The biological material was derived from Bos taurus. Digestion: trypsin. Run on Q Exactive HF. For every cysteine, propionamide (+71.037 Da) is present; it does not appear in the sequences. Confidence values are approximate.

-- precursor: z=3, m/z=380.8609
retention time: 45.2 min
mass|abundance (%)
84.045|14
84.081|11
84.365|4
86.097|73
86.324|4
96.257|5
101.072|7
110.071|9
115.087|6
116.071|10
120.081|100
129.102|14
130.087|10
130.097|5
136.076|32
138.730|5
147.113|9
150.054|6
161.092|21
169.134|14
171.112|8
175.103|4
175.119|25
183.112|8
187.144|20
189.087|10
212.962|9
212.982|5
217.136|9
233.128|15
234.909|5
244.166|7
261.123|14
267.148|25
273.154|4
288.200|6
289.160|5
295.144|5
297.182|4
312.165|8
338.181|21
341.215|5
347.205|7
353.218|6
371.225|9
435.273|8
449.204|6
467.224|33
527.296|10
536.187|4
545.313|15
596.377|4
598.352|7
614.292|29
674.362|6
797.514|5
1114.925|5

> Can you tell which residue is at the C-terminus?
Arginine (R)

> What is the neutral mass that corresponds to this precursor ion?
Using (m/z − 1.00728) × 3, the mass is 1139.561 Da.

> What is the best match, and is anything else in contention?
{"TSPYFPTTAR": "very strong"}

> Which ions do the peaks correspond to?
imm(F) = 120.081 | imm(Y) = 136.076 | a(2) = 161.092 | y(1) = 175.119 | b(2) = 189.087 | y(5)++ = 273.154 | y(6)-NH3++ = 338.181 | y(3) = 347.205 | b(4) = 449.204 | y(5)-H2O = 527.296 | y(6)-H2O = 674.362

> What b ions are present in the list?
b2 and b4.

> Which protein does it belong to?
Electrogenic sodium bicarbonate cotransporter 1 (SLC4A4, Q9GL77), residues 715 to 724.